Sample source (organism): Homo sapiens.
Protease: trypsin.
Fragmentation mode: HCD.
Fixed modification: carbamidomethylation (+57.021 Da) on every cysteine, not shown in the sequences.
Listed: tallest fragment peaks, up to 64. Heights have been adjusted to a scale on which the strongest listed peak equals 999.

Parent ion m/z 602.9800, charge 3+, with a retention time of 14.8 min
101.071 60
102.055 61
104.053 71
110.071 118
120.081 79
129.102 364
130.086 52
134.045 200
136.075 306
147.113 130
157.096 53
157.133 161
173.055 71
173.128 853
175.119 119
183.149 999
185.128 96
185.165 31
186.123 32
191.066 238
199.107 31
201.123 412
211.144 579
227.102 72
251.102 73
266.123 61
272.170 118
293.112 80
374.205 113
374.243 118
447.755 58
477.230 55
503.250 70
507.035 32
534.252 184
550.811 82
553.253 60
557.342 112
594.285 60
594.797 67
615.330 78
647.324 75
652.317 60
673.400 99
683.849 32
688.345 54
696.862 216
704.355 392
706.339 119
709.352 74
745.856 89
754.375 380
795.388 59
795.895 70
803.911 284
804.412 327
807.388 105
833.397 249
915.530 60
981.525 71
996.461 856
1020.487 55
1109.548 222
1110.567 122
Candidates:
  SLVDYENANKALDKAR (90%)
Modified residues: none
Calculated monoisotopic mass: 1805.9272 Da
Share of listed intensity explained: 34%
Bond coverage: 8 of 15
Protein: Sorting nexin-6 (SNX6, Q9UNH7)
Protein positions: 316-331
Peaks accounted for: 173.13: a2, 201.12: b2, 754.38: y13^2+, 804.41: y14^2+ isotope, 136.08: Y immonium, 803.91: y14^2+, 696.86: y12^2+, 175.12: y1, 673.40: y6, 745.86: y13-17^2+, 550.81: y10^2+, 615.33: y11^2+, 795.90: y14-17^2+ isotope, 102.06: E immonium, 594.29: b11-18^2+, 915.53: y8, 795.39: y14-17^2+, 688.35: y12-17^2+
Looks chimeric with: PLYEGLGSGGEK, charge 2, m/z 603.80; its peaks: 147.11: y1, 211.14: b2, 374.21: b3, 477.23: y5, 503.25: b4, 534.25: y6, 704.36: y8, 833.40: y9, 996.46: y10, 1109.55: y11